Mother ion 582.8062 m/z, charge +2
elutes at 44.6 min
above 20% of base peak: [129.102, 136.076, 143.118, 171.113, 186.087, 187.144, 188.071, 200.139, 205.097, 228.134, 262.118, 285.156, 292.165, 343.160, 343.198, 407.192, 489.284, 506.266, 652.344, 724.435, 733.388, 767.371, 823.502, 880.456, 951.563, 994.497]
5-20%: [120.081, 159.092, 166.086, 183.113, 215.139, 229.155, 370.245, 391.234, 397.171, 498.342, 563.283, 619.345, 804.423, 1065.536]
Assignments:
- 205.097: y1 +W
- 262.118: y2 +G
- 489.284: y4 +KV
- 652.344: y5 +Y
- 767.371: y6 +D
- 880.456: y7 +L
- 994.497: y8 +N
- 1065.536: y9 +A
- 171.113: b2 +VA
- 285.156: b3 +N
- 804.423: b7
- 143.118: a2
- 186.087: int AN
- 200.139: int NL-CO
- 228.134: int NL
- 292.165: int YK
- 343.160: int NLD
- 391.234: int YKV
- 407.192: int DYK
- 136.076: Imm-Y
- 159.092: Imm-W
Matches:
1) VANLDYKVGW [high]
PTMs: none
Intensity explained: 63%
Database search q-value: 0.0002
Source protein: Heterogeneous nuclear ribonucleoprotein M (HNRNPM, P52272)
Organism: Homo sapiens
Order not fixed by the main ion series: none

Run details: This one is from Homo sapiens. The sample: strain: HEK 293T; extract: chymotrypsin digest. Enzyme used for proteolysis: chymotrypsin. Fragment spectra were generated by HCD and measured on Q Exactive.